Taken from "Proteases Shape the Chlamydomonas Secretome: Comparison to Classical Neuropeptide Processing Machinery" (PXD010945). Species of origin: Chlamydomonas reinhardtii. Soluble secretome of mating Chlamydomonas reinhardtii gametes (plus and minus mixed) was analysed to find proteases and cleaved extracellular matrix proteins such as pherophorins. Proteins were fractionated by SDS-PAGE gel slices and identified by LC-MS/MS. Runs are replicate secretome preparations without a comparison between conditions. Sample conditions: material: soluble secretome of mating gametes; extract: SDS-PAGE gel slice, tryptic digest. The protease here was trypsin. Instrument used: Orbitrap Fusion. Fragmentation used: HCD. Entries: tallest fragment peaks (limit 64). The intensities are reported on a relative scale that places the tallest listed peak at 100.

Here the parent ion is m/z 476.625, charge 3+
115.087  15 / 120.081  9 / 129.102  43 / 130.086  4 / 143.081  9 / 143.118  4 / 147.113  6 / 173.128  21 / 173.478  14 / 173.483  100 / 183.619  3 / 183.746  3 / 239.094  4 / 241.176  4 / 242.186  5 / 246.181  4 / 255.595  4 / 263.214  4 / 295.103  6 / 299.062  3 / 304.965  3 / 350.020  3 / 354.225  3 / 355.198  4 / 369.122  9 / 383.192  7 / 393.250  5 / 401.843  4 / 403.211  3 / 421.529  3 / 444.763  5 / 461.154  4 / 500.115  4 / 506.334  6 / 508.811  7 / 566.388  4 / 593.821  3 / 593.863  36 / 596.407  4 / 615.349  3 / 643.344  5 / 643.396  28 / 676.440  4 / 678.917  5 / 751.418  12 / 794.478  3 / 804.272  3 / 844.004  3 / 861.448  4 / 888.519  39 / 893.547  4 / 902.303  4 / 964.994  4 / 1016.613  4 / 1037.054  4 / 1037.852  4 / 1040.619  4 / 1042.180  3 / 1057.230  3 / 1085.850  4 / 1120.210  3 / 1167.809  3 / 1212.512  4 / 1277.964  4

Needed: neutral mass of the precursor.
1426.853 Da [(m/z − 1.00728) × 3].

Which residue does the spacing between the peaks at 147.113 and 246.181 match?
With a residue mass of 99.068, valine (V) matches the gap of 99.068.

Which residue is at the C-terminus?
Lysine [K].

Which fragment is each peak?
- 115.087: a2
- 120.081: immonium F
- 129.102: y1-H2O
- 130.086: y1-NH3
- 143.081: b2
- 147.113: y1
- 246.181: y2
- 383.192: PDGL internal
- 393.250: y3
- 444.763: y8++
- 506.334: y4
- 508.811: y9++
- 593.863: y11++
- 643.344: PDGLIF internal
- 643.396: y12++
- 676.440: y6
- 678.917: y13++
- 888.519: y8
- 1016.613: y9

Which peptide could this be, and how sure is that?
AAVGLKPDGLIFVK
Match probability: 0.99

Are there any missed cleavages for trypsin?
No, none.

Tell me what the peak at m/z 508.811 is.
You are looking at y9++ at m/z 508.811, which corresponds to the last 9 residues (KPDGLIFVK), charge 2+.